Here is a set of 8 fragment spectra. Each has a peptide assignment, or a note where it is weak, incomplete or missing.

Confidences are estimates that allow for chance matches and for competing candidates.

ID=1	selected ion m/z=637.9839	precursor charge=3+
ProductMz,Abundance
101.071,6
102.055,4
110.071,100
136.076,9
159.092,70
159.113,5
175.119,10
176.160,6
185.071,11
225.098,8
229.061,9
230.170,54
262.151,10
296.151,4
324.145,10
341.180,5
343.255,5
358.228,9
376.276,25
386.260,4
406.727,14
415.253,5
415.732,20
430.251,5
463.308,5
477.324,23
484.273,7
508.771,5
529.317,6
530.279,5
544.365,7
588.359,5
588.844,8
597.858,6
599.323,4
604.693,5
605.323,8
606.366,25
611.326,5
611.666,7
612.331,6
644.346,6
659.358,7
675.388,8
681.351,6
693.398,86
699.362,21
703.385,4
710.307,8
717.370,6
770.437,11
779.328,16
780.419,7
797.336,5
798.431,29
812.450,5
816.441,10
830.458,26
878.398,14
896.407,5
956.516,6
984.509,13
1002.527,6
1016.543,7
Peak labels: y1 +K[+229.1629] = 376.276, y2 +T = 477.324, y3 +E = 606.366, y4 +S = 693.398, y5 +H = 830.458, y5 2+ = 415.732, y6 +W = 1016.543, y6 2+ = 508.771, b1 +[+229.1629]-Q = 358.228, b2 +G = 415.253, b5 +S[+79.9663]GA = 710.307, b6 +S = 797.336, b7 +V = 896.407, y3-H2O = 588.359, y4-H2O = 675.388, y5-H2O = 812.450, y5-H2O 2+ = 406.727, b3-H3PO4 = 484.273, b5-H3PO4 = 612.331, b6-H3PO4 = 699.362, b6-H2O = 779.328, b7-H3PO4 = 798.431, b7-H2O = 878.398, b8-H3PO4 = 984.509, precursor-H3PO4 3+ = 605.323, HS internal = 225.098, WH-CO internal = 296.151, WH internal = 324.145, imm. Q = 101.071, imm. E = 102.055, imm. H = 110.071, imm. W = 159.092, whole tag = 230.170
Rank 1: [+229.1629]-QGS[+79.9663]GASVWHSETK[+229.1629]
Chance of being right: 0.99
Mass error: +0.3 ppm
Intensity explained: 76%
Bond coverage: 10 of 12
Protein's organism: Rattus norvegicus
Stretches of unproven order: S3-A5

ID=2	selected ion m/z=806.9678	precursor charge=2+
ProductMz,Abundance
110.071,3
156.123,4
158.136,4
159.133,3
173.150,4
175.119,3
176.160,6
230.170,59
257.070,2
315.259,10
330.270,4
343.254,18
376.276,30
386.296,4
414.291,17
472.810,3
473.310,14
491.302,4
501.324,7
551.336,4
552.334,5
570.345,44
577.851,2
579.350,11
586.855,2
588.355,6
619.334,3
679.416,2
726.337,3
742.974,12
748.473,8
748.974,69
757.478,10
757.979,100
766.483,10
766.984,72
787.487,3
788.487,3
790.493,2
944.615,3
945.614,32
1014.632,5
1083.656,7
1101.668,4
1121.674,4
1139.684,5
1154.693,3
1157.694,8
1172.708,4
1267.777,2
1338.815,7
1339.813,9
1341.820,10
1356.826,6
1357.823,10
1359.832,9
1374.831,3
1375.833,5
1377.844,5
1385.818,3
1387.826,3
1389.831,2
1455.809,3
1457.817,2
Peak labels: y1 +K[+229.1629] = 376.276, y2 +D = 491.302, y4 +PK[+229.1629] = 945.614, y4 2+ = 473.310, b1 +[+229.1629]-L = 343.254, b2 +A = 414.291, b3 +S = 501.324, b7 2+ = 619.334, y5-H3PO4 = 1014.632, y6-H3PO4 = 1101.668, y6-H3PO4 2+ = 551.336, y7-H3PO4 = 1172.708, y7-H3PO4 2+ = 586.855, b4-H3PO4 = 570.345, b7-H3PO4 = 1139.684, a1 = 315.259, a2 = 386.296, precursor-H3PO4 2+ = 757.979, whole tag = 230.170
Rank 1: [+229.1629]-LASS[+79.9663]PK[+229.1629]DK[+229.1629]
Chance of being right: 0.99
Mass error: +0.3 ppm
Intensity explained: 50%
Bond coverage: 6 of 7
Stretches of unproven order: P5-K6

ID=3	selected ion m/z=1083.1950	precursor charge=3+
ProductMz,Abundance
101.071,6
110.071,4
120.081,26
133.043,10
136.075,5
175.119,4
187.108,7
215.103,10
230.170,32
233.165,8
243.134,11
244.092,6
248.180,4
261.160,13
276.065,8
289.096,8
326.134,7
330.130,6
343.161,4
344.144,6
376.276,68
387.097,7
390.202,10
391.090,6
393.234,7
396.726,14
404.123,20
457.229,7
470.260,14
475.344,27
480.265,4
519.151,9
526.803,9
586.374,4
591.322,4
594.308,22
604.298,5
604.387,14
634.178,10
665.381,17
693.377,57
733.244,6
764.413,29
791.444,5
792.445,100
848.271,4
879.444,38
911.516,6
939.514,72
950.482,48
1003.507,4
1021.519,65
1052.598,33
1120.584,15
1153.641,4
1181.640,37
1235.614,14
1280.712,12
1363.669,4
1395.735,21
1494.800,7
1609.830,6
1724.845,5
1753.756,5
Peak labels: y1 +K[+229.1629] = 376.276, y2 +V = 475.344, y3 +E = 604.387, y4 +C[+57.0215] = 764.413, y5 +D = 879.444, y6 +A = 950.482, y7 +A = 1021.519, y8 +V = 1120.584, y9 +D = 1235.614, y10 +Q = 1363.669, y13 +DDC[+57.0215] = 1753.756, b1 +[+229.1629]-Y = 393.234, b2 +S = 480.265, b3 +N = 594.308, b4 +V = 693.377, b5 +V = 792.445, b6 +F = 939.514, b7 +L = 1052.598, b8 +E = 1181.640, b9 +V = 1280.712, b10 +D = 1395.735, b11 +V = 1494.800, b12 +D = 1609.830, b13 +D = 1724.845, y3-H2O = 586.374, y7-H2O = 1003.507, a4 = 665.381, a6 = 911.516, a8 = 1153.641, VD-CO internal = 187.108, VD internal = 215.103, FL-CO internal = 233.165, LE internal = 243.134, QD internal = 244.092, FL internal = 261.160, DC[+57.0215] internal = 276.065, C[+57.0215]Q internal = 289.096, EVD-H2O internal = 326.134, DVD internal = 330.130, QDV internal = 343.161, EVD internal = 344.144, FLE internal = 390.202, DDC[+57.0215] internal = 391.090, DC[+57.0215]Q internal = 404.123, LEVD internal = 457.229, DDC[+57.0215]Q internal = 519.151, imm. Q = 101.071, imm. F = 120.081, imm. C(cam) = 133.043, imm. Y = 136.075, whole tag = 230.170
Rank 1: [+229.1629]-YSNVVFLEVDVDDC[+57.0215]QDVAADC[+57.0215]EVK[+229.1629]
Chance of being right: 0.99
Mass error: +5.1 ppm
Intensity explained: 92%
Bond coverage: 23 of 23
Stretches of unproven order: none

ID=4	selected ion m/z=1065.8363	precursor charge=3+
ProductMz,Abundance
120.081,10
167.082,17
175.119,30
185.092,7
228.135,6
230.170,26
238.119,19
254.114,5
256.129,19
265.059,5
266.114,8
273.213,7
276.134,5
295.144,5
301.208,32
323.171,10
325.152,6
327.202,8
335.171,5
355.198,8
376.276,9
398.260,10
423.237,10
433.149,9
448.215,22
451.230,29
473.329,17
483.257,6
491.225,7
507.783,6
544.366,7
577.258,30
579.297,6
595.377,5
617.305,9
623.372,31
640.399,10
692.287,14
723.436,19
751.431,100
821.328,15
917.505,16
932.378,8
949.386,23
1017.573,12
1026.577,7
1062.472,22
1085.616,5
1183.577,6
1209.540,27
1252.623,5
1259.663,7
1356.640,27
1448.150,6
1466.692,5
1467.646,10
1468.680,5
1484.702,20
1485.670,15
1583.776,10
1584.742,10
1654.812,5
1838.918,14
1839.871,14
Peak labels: y1 +R = 175.119, y4 +GTD = 448.215, y5 +E = 577.258, y6 +D = 692.287, y7 +E = 821.328, y8 +Q = 949.386, y9 +L = 1062.472, y10 +F = 1209.540, y26 2+ = 1448.150, b1 +[+229.1629]-A = 301.208, b2 +P = 398.260, b4 +PQ = 623.372, b5 +Q = 751.431, b9 = 1183.577, b16 = 1839.871, y12-NH3 = 1467.646, b7-H3PO4 = 917.505, b11-H3PO4 = 1259.663, a1 = 273.213, a4 = 595.377, a5 = 723.436, SP-H2O internal = 167.082, SP internal = 185.092, VQ internal = 228.135, PAS-H2O internal = 238.119, PAS internal = 256.129, PS[+79.9663] internal = 265.059, QF internal = 276.134, FF internal = 295.144, PPQ internal = 323.171, PSAV internal = 355.198, PS[+79.9663]PA internal = 433.149, PPQQ internal = 451.230, PSAVQ internal = 483.257, imm. F = 120.081, whole tag = 230.170
Rank 1: [+229.1629]-APPQQPS[+79.9663]PASSPSAVQFFLQEDEGTDR
Chance of being right: 0.98
Mass error: +3.4 ppm
Intensity explained: 70%
Bond coverage: 14 of 26
Stretches of unproven order: P3-Q4, P6-A9, S10-Q16, G24-D26

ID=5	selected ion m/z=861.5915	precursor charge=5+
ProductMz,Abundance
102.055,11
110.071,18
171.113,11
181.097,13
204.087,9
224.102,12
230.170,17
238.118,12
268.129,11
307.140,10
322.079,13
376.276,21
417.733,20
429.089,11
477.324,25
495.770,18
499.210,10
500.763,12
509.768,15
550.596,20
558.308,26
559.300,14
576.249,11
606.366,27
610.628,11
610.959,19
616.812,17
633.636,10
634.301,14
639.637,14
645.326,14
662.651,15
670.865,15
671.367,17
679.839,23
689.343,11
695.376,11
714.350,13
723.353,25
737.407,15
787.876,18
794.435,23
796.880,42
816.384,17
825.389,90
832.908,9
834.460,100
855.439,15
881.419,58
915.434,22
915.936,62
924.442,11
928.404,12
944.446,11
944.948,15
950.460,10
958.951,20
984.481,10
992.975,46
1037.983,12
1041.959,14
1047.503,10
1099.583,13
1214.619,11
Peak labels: y1 +K[+229.1629] = 376.276, y2 +T = 477.324, y3 +E = 606.366, y4 +M = 737.407, y5 +P = 834.460, y5 2+ = 417.733, y7 +HQ = 1099.583, y13 2+ = 881.419, y16 2+ +PGS[+79.9663] = 1041.959, b3 +[+229.1629]-VND = 558.308, b5 +HV = 794.435, b7 2+ +SH = 509.768, b8 2+ +V = 559.300, b9 2+ +D = 616.812, b10 2+ +G = 645.326, b13 2+ +SSE = 796.880, b14 2+ +G = 825.389, b14 3+ = 550.596, b16 2+ +PT = 924.442, y15-H3PO4 2+ = 944.446, y16-H3PO4 2+ = 992.975, b7-H2O 2+ = 500.763, b11-H2O 2+ = 679.839, b12-H2O 2+ = 723.353, b13-H2O 2+ = 787.876, b14-H2O 2+ = 816.384, b16-H2O 2+ = 915.434, b16-NH3 2+ = 915.936, b17-H2O 2+ = 958.951, b19-H2O 2+ = 1037.983, PGS[+79.9663] internal = 322.079, imm. E = 102.055, imm. H = 110.071, whole tag = 230.170, y15-H3PO4 2+ 13C = 944.948
Rank 1: [+229.1629]-VNDHVSHVDGSSEGPTSASEPGS[+79.9663]PPSHEDHQPMETK[+229.1629]
Chance of being right: 0.95
Mass error: +1.0 ppm
Intensity explained: 72%
Bond coverage: 17 of 35
Stretches of unproven order: V1-D3, H4-V5, S6-H7, S11-E13, P15-T16, S17-E20, P21-S23, P24-D29, H30-Q31

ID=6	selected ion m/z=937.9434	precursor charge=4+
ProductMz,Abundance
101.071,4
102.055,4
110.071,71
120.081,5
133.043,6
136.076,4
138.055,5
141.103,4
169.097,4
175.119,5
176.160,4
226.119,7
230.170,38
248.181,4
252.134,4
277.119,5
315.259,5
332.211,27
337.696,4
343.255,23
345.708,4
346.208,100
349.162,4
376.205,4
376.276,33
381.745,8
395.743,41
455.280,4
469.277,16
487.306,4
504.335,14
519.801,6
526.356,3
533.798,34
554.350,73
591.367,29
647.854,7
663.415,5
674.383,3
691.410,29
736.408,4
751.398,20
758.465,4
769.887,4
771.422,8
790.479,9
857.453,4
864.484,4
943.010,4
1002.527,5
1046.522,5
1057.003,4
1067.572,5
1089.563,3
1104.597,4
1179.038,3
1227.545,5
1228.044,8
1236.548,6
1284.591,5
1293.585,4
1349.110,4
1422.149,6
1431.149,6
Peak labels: y1 +K[+229.1629] = 376.276, y2 +Q = 504.335, y3 +S = 591.367, y4 +C[+57.0215] = 751.398, y4 2+ = 376.205, y5 +L = 864.484, b1 +[+229.1629]-I = 343.255, b3 +PN = 554.350, b4 +H = 691.410, b4 2+ = 346.208, b5 +V = 790.479, b5 2+ = 395.743, b6 2+ +F = 469.277, b7 2+ +E = 533.798, b9 2+ +ID = 647.854, b11 2+ +ED = 769.887, y2-NH3 = 487.306, y14-H3PO4 2+ = 1057.003, y16-H3PO4 2+ = 1179.038, y17-H3PO4 2+ = 1236.548, y20-H3PO4 2+ = 1431.149, b4-NH3 = 674.383, b4-NH3 2+ = 337.696, a1 = 315.259, a3 = 526.356, a4 = 663.415, FE internal = 277.119, PNH internal = 349.162, imm. Q = 101.071, imm. E = 102.055, imm. H = 110.071, imm. F = 120.081, imm. C(cam) = 133.043, whole tag = 230.170
Rank 1: [+229.1629]-IPNHVFEIDEDC[+57.0215]EK[+229.1629]DEDS[+79.9663]SSLC[+57.0215]SQK[+229.1629]
Chance of being right: 0.35
Alternative assignments: [+229.1629]-IPNHVFEIDEDC[+57.0215]EK[+229.1629]DEDSSS[+79.9663]LC[+57.0215]SQK[+229.1629] (confidence 0.35); [+229.1629]-IPNHVFEIDEDC[+57.0215]EK[+229.1629]DEDSS[+79.9663]SLC[+57.0215]SQK[+229.1629] (confidence 0.30)
Localization is not certain.
Protein's organism: Rattus norvegicus

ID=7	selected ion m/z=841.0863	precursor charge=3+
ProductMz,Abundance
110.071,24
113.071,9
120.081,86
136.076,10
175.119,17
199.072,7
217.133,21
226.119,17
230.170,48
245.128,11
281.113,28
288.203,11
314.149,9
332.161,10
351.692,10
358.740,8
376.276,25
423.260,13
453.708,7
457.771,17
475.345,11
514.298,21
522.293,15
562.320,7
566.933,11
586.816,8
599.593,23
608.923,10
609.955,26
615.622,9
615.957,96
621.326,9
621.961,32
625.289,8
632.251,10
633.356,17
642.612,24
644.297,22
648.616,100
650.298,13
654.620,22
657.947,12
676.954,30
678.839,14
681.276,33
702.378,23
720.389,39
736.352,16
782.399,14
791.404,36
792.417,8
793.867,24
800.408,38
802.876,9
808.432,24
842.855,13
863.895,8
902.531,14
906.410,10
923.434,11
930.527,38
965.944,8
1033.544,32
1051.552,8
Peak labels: y1 +R = 175.119, y2 +L = 288.203, y4 +PE = 514.298, y7 +PQS[+79.9663] = 906.410, y7 2+ = 453.708, b4 = 562.320, b5 +A = 633.356, b6 +S = 720.389, b8 +PL = 930.527, y9-H3PO4 = 1033.544, b6-H2O = 702.378, a8 = 902.531, precursor-H3PO4 3+ = 808.432, PFS-H2O internal = 314.149, PFS internal = 332.161, imm. F = 120.081, whole tag = 230.170
Rank 1: [+229.1629]-AGFGASPLPFSEPQPQS[+79.9663]PELR
Chance of being right: 0.90
Mass error: +4.7 ppm
Intensity explained: 31%
Bond coverage: 8 of 20
Protein's organism: Rattus norvegicus
Stretches of unproven order: A1-G4, P7-L8, P9-Q14, P15-S17, P18-E19

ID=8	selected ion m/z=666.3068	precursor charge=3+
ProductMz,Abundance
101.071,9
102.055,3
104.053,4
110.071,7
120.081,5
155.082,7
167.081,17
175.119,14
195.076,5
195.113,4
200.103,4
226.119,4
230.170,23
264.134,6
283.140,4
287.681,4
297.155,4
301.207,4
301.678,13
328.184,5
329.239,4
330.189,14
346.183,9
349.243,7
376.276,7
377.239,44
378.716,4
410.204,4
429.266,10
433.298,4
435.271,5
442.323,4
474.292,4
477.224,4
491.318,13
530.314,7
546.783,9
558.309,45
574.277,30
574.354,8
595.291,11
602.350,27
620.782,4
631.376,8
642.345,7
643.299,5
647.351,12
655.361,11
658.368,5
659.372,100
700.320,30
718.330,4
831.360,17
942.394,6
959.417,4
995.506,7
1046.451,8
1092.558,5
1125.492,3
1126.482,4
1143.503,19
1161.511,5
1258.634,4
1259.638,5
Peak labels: y1 +R = 175.119, y3 +GN = 346.183, y4 +M = 477.224, y5 +P = 574.277, b1 +[+229.1629]-F = 377.239, b2 +P = 474.292, b3 +Q = 602.350, b4 +G = 659.372, y6-H3PO4 = 643.299, y7-H3PO4 = 700.320, y8-H3PO4 = 831.360, y9-H3PO4 = 959.417, y10-H3PO4 = 1046.451, y11-H3PO4 = 1143.503, y12-H3PO4 2+ = 620.782, b4-NH3 = 642.345, a1 = 349.243, a3 = 574.354, a4 = 631.376, GP internal = 155.082, PP internal = 195.113, PQ internal = 226.119, PQG internal = 283.140, PPSQ internal = 410.204, imm. Q = 101.071, imm. M = 104.053, imm. F = 120.081, whole tag = 230.170
Rank 1: [+229.1629]-FPQGPPSQMGS[+79.9663]PMGNR
Chance of being right: 0.99
Mass error: +4.3 ppm
Intensity explained: 60%
Bond coverage: 8 of 15
Protein's organism: Rattus norvegicus
Stretches of unproven order: P5-S11, G14-N15

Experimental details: Sample from Rattus norvegicus. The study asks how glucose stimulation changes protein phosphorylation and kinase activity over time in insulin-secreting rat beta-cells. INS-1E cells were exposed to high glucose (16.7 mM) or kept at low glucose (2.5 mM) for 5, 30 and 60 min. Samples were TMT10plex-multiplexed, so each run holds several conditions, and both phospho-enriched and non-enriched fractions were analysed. Proteolytic enzyme: trypsin. Measured on LTQ Orbitrap Elite.